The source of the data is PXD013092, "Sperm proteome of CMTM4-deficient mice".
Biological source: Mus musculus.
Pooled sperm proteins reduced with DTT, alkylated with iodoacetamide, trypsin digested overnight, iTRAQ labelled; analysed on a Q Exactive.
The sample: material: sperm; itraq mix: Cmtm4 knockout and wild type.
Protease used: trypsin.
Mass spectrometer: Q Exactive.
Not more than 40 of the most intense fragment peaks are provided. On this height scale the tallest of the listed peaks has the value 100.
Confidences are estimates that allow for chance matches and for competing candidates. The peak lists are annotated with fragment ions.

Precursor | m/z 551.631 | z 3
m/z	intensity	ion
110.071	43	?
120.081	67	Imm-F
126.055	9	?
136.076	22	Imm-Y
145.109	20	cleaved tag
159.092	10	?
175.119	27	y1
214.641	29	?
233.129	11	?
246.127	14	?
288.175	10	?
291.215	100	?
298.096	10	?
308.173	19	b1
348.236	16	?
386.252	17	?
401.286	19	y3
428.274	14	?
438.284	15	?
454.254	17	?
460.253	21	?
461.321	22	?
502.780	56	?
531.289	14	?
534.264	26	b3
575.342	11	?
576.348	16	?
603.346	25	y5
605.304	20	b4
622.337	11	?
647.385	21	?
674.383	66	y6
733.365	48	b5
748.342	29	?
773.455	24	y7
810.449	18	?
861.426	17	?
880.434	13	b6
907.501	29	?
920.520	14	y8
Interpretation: (itraq4)-YPEAQFVASDILR (confidence 0.99)
Mods: an iTRAQ 4-plex tag on the N-terminus; Monoisotopic mass: 1651.8692 Da; Intensity explained: 41%; Cleavages seen: 9 of 12; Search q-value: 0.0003; Protein match: DnaJ homolog subfamily C member 7 (Dnajc7, Q9QYI3); Location: 192-204; Species: Mus musculus; Neutral mass: 1651.871 Da; Order not fixed by the main ion series: P2-E3, S9-D10